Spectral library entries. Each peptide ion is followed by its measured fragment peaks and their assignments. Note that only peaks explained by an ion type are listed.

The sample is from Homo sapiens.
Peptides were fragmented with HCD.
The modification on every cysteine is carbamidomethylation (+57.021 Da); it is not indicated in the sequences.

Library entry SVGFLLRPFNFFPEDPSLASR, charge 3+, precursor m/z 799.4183
<peaks>
pk 120.080 65 (F immonium)
pk 159.112 57 (a2)
pk 187.106 21 (b2)
pk 199.106 7 (internal-PE-CO)
pk 227.101 6 (internal-PE)
pk 244.127 15 (b3)
pk 261.158 5 (internal-FL)
pk 342.127 12 (internal-PED)
pk 359.170 5 (internal-PFN)
pk 363.202 5 (a4)
pk 391.199 4 (b4)
pk 486.238 21 (y9++)
pk 504.281 4 (b5)
pk 533.308 4 (y5)
pk 566.315 9 (b10++)
pk 630.352 70 (y6)
pk 639.862 6 (b11++)
pk 745.374 13 (y7)
pk 773.458 10 (b7)
pk 874.416 12 (y8)
pk 875.449 5 (b15-NH3++)
pk 971.472 100 (y9)
pk 1105.566 44 (y19++)
pk 1278.694 20 (b11)
pk 1425.760 17 (b12)
</peaks>
How sure: 0.99

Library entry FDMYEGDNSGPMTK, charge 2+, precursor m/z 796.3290
<peaks>
pk 120.082 29 (F immonium)
pk 129.103 6 (y1-H2O)
pk 130.087 4 (y1-NH3)
pk 136.076 11 (Y immonium)
pk 147.114 13 (y1)
pk 235.109 6 (a2)
pk 247.076 3 (internal-DM)
pk 248.162 21 (y2)
pk 263.104 58 (b2)
pk 265.119 3 (internal-YE-CO)
pk 267.119 27 (internal-MY-CO)
pk 293.115 13 (internal-YE)
pk 295.113 20 (internal-MY)
pk 366.151 4 (a3)
pk 394.146 38 (b3)
pk 424.157 4 (internal-MYE)
pk 476.257 22 (y4)
pk 529.216 15 (a4)
pk 533.280 21 (y5)
pk 539.183 5 (internal-DMYE)
pk 557.213 5 (b4)
pk 620.309 16 (y6)
pk 686.250 11 (b5)
pk 734.353 18 (y7)
pk 849.377 12 (y8)
pk 888.402 3 (y9-H2O)
pk 906.406 100 (y9)
pk 1017.438 10 (y10-H2O)
pk 1035.446 76 (y10)
pk 1198.516 38 (y11)
pk 1329.549 5 (y12)
</peaks>
How sure: 0.99